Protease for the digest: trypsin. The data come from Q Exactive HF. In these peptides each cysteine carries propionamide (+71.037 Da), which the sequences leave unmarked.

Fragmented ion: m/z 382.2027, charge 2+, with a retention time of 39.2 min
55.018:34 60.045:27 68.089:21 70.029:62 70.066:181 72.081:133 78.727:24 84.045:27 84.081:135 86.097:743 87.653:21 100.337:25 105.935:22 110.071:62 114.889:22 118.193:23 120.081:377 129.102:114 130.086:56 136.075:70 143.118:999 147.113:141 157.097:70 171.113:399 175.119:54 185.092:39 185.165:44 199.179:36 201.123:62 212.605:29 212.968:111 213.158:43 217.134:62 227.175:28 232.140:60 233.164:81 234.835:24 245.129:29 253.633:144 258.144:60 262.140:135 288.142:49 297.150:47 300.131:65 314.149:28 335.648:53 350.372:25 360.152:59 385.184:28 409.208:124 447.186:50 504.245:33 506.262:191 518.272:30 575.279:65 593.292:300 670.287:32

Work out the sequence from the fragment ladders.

The precursor is at m/z 382.2027, its charge is 2+, and its neutral mass is 762.391 Da.

From the C-terminus, the y series, with water plus one proton (19.018) as its origin:
y1 147.113: +128.095 = K
y2 262.140: +115.027 = D
y3 409.208: +147.068 = F
y4 506.262: +97.054 = P
y5 593.292: +87.030 = S
MH+ - last y ion: 170.11 = a gap (could be A + V, or G + L/I, in either order)

b series read N-terminus first; origin at a proton (1.007):
b2 171.113: +170.106 = a gap (could be A + V, or G + L/I, in either order)
b3 258.144: +87.031 = S

So far the sequence reads [170.106]SPFDK, with masses in place of the unread parts.

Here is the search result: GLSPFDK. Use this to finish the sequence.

- GL: calculated 170.106, observed 170.106
The whole peptide comes to 762.391 Da, against 762.391 measured.

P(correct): 0.98
What each peak is: 147.11 -> y1+; 262.14 -> y2+; 409.21 -> y3+; 506.26 -> y4+; 253.63 -> y4++; 593.29 -> y5+; 297.15 -> y5++; 171.11 -> b2+; 258.14 -> b3+; 129.10 -> y1-H2O+; 130.09 -> y1-NH3+; 575.28 -> y5-H2O+; 288.14 -> y5-H2O++; 143.12 -> a2+; 157.10 -> internal SP-CO; 185.09 -> internal SP; 201.12 -> internal LS; 217.13 -> internal PF-CO; 245.13 -> internal PF; 360.15 -> internal PFD; 447.19 -> internal SPFD; 60.05 -> imm S; 70.07 -> imm P; 84.08 -> imm K-NH3; 86.10 -> imm L/I; 120.08 -> imm F